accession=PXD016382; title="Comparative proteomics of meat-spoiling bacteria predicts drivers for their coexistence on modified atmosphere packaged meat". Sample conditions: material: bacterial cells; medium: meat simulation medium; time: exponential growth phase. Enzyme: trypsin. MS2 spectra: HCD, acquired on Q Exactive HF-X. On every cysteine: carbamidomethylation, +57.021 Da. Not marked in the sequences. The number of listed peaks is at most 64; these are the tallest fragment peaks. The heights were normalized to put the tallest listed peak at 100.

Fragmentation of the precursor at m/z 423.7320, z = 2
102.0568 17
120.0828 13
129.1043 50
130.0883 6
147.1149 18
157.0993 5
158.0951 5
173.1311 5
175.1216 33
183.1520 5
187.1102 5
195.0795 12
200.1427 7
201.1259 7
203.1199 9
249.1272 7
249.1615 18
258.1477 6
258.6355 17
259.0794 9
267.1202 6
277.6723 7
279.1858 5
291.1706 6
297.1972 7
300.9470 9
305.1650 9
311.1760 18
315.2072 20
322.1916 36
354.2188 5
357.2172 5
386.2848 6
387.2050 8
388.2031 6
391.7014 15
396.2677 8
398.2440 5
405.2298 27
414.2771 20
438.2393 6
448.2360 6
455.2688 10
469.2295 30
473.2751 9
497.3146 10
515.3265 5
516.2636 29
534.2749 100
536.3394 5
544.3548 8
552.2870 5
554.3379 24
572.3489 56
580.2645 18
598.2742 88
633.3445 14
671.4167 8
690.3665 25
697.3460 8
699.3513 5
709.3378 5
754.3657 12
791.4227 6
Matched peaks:
  175.12 y1 +R
  387.21 y3 +PD
  633.34 y5 +FV
  158.10 y1-NH3
  120.08 imm F
Shortlist:
1. VNFVPDR: 0.85
Modifications: none
Calculated mass: 845.4396 Da
Error: +11.7 ppm
Intensity explained: 7%
Cleavages seen: 3 of 6
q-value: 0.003
Protein: Valine--tRNA ligase (valS, A0A291C1F8)
Location: 385-391
Precursor neutral mass: 845.449 Da
Residues the ladder does not order: V1-N2, F3-V4, P5-D6